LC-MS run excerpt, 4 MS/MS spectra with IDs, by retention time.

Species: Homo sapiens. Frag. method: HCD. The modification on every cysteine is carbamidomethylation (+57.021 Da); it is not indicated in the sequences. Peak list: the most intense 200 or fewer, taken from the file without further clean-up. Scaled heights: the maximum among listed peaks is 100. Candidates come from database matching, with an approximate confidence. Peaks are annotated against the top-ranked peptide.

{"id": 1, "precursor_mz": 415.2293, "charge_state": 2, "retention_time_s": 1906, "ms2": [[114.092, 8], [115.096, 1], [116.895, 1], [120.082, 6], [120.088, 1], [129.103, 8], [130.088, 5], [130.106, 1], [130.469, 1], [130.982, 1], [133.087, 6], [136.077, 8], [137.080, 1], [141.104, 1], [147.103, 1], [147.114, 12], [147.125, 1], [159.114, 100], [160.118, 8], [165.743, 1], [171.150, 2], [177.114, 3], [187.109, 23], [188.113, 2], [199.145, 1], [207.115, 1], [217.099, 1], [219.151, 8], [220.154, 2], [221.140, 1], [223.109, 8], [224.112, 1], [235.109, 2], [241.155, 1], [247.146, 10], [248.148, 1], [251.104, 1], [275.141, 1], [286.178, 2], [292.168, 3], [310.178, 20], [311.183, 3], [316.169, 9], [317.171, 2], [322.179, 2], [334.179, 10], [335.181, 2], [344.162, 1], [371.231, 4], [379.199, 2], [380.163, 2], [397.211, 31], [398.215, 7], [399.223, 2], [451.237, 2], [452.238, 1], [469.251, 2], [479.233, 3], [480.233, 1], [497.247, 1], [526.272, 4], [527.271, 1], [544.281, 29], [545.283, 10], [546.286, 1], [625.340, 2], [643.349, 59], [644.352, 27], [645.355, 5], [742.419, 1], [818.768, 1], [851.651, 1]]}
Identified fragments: 147.11: y1 +K | 310.18: y2 +Y | 397.21: y3 +S | 544.28: y4 +F | 643.35: y5 +V | 322.18: y5++ | 742.42: y6 +V | 187.11: b2 +SV | 286.18: b3 +V | 129.10: y1-H2O | 130.09: y1-NH3 | 292.17: y2-H2O | 379.20: y3-H2O | 526.27: y4-H2O | 625.34: y5-H2O | 159.11: a2 | 171.15: VV-CO internal | 199.15: VV internal | 207.12: FS-CO internal | 217.10: FS-H2O internal | 219.15: VF-CO internal | 223.11: SY-CO internal | 235.11: FS internal | 247.15: VF internal | 251.10: SY internal | 316.17: VFS-H2O internal | 334.18: VFS internal | 497.25: VFSY internal | 120.08: imm F | 136.08: imm Y | 130.11: y1-H2O 13C | 137.08: imm Y 13C | 160.12: a2 13C | 188.11: b2 13C | 220.15: VF-CO internal 13C | 224.11: SY-CO internal 13C | 248.15: VF internal 13C | 311.18: y2 13C | 317.17: VFS-H2O internal 13C | 335.18: VFS internal 13C | 398.22: y3 13C | 527.27: y4-H2O 13C | 545.28: y4 13C | 546.29: y4 13C2 | 644.35: y5 13C | 645.36: y5 13C2
Candidate sequences:
- SVVFSYK - 99%
Mods: none
Molecular formula: C40H60N8O11
Monoisotopic mass: 828.4382 Da
From protein: Collagen alpha-1(IX) chain (COL9A1, P20849)

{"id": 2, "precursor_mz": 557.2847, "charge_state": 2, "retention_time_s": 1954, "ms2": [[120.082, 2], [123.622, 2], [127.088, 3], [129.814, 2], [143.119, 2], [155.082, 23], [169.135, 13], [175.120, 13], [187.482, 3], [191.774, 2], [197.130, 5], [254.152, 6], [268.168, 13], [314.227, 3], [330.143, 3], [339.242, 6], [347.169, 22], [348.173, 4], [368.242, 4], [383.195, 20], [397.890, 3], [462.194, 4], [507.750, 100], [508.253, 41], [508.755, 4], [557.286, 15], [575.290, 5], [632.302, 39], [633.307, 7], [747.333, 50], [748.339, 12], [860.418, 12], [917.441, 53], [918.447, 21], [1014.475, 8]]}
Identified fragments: 175.12: y1 +R | 347.17: y3 +GD | 462.19: y4 +D | 575.29: y5 +I | 632.30: y6 +G | 747.33: y7 +D | 860.42: y8 +I | 917.44: y9 +G | 507.75: y10++ +P | 197.13: b2 +VP | 254.15: b3 +G | 330.14: y3-NH3 | 169.14: a2 | 557.29: precursor++ | 127.09: PG-CO internal | 155.08: PG internal | 268.17: PGI internal | 383.20: PGID internal | 348.17: y3 13C | 508.25: y10++ 13C | 508.76: y10++ 13C2 | 633.31: y6 13C | 748.34: y7 13C | 918.45: y9 13C
Candidate sequences:
- VPGIDGIDGDR - 99%
Mods: none
Molecular formula: C46H76N14O18
Monoisotopic mass: 1112.5462 Da
From protein: Collagen alpha-1(IX) chain (COL9A1, P20849)

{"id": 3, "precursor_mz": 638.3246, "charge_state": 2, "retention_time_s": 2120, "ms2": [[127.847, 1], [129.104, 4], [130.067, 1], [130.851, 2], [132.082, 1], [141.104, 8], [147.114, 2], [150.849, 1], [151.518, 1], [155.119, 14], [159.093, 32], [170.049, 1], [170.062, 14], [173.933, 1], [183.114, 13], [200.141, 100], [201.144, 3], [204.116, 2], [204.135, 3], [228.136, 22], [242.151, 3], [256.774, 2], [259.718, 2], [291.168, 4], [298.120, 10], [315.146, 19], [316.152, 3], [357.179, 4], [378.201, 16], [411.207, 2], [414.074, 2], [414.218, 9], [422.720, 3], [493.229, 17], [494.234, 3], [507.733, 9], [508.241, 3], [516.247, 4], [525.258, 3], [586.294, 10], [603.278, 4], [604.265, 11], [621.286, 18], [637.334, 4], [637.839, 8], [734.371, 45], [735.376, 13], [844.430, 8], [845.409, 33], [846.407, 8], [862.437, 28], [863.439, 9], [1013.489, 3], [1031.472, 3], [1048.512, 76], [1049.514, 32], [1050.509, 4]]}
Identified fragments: 147.11: y1 +K | 204.14: y2 +G | 291.17: y3 +S | 378.20: y4 +S | 493.23: y5 +D | 621.29: y6 +Q | 734.37: y7 +I | 862.44: y8 +Q | 1048.51: y9 +W | 228.14: b2 +NI | 414.22: b3 +W | 129.10: y1-H2O | 603.28: y6-H2O | 604.27: y6-NH3 | 845.41: y8-NH3 | 516.25: y9-NH3++ | 200.14: a2 | 242.15: QI internal | 315.15: WQ internal | 357.18: IQD internal | 159.09: imm W | 201.14: a2 13C | 316.15: WQ internal 13C | 494.23: y5 13C | 735.38: y7 13C | 846.41: y8-NH3 13C | 863.44: y8 13C | 1049.51: y9 13C | 1050.51: y9 13C2
Candidate sequences:
- NIWQIQDSSGK - 99%
Mods: none
Molecular formula: C55H86N16O19
Monoisotopic mass: 1274.6255 Da
From protein: Collagen alpha-1(IX) chain (COL9A1, P20849)

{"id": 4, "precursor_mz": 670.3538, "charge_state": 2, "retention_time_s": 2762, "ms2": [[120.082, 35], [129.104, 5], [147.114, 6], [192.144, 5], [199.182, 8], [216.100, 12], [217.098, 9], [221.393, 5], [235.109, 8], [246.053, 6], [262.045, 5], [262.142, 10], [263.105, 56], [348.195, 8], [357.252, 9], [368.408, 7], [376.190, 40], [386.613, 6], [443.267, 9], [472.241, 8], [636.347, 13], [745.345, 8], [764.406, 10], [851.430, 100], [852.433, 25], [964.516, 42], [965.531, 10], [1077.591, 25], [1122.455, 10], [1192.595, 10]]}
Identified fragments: 147.11: y1 +K | 262.14: y2 +D | 636.35: y5 +FQV | 764.41: y6 +Q | 964.52: y8 +IS | 1077.59: y9 +L | 263.11: b2 +FD | 376.19: b3 +L | 851.43: b7 | 129.10: y1-H2O | 472.24: y4-NH3 | 235.11: a2 | 348.20: a3 | 216.10: SQ internal | 120.08: imm F | 852.43: b7 13C
Candidate sequences:
- FDLISQFQVDK - 99%
Mods: none
Molecular formula: C62H94N14O19
Monoisotopic mass: 1338.6820 Da
From protein: Collagen alpha-1(IX) chain (COL9A1, P20849)